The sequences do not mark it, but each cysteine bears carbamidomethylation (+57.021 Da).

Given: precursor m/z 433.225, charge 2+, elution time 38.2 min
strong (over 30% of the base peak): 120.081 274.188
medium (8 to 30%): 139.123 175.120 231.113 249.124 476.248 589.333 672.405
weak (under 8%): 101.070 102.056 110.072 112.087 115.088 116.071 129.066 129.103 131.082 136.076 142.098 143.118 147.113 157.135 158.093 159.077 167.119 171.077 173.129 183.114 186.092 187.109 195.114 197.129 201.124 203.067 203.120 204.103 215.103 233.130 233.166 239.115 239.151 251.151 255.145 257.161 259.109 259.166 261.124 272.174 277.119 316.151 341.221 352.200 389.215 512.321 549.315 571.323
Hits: {"EFLSDVR": "99%"}
Chemical formula: C38H60N10O13; Monoisotopic mass: 864.4341 Da; Intensity explained: 68%; Source protein: Methyl-accepting chemotaxis protein (HMPREF9195_00228, A0AA87TFH6); Protein positions: 276-282; Residues the ladder does not order: E1-F2
Fragment annotation:
m/z 274.19: y2
m/z 120.08: imm F
m/z 476.25: y4
m/z 249.12: a2
m/z 175.12: y1
m/z 589.33: y5
m/z 257.16: y2-NH3
m/z 389.22: y3
m/z 158.09: y1-NH3
m/z 173.13: int. LS-CO
m/z 102.06: a1
m/z 201.12: int. LS
m/z 187.11: int. DV-CO
m/z 277.12: b2
m/z 259.11: b2-H2O
m/z 112.09: imm R-NH3
m/z 571.32: y5-H2O
m/z 316.15: int. LSD
m/z 203.07: int. SD
m/z 183.11: int. LS-H2O
m/z 215.10: int. DV

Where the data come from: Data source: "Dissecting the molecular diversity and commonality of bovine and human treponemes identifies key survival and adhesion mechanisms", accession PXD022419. Recorded for this sample: material: cell pellet. The proteins were cleaved with trypsin. Spectrometer: Q Exactive.